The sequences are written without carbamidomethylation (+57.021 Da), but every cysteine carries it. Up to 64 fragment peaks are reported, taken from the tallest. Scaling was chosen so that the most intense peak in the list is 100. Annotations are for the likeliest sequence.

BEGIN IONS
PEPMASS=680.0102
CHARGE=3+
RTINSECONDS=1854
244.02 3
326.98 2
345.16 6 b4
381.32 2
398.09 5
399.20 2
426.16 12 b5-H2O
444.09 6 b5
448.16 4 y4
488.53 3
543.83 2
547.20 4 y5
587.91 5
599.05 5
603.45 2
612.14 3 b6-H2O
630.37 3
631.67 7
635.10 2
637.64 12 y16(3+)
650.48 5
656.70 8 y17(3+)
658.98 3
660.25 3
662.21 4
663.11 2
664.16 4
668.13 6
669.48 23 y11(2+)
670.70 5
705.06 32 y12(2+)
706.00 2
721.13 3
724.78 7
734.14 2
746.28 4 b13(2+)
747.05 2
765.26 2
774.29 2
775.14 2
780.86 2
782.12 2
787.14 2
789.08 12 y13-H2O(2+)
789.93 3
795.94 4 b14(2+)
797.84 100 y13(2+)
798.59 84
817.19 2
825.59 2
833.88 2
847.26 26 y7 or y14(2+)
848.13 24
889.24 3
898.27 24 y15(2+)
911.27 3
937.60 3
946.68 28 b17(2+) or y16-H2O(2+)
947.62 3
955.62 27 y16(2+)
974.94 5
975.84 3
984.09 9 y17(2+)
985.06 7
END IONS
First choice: AGDTVWAYAQKYHVSVDK (99%)
Modifications: none | Backbone bonds with an ion: 9 of 17 | Protein: Extracellular protein,gamma-D-glutamate-meso-diaminopimelate muropeptidase (lp_3421, F9UUA0) | Organism: Lactiplantibacillus plantarum | Neutral mass: 2037.009 Da | Order taken from the database: Y8-H13, S15-K18

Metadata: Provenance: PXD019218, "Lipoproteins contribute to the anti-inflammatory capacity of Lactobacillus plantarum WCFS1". Taxonomy: Lactiplantibacillus plantarum WCFS1. Culture supernatant proteins TCA-precipitated, SDS-PAGE, five gel slices per sample, in-gel trypsin digestion, C18 cleanup, nanoLC (EASY-nLC) on LTQ Orbitrap XL, label-free quantitation. Sample conditions: strain: WCFS1; material: culture supernatant proteins; medium: chemically defined medium; extract: TCA precipitation, SDS-PAGE gel slices; genotype: lgt deletion mutant; fraction: gel slice 5. Proteins were digested with trypsin. Fragmentation = CID. MS2 resolution: low (0.5 m/z tolerance).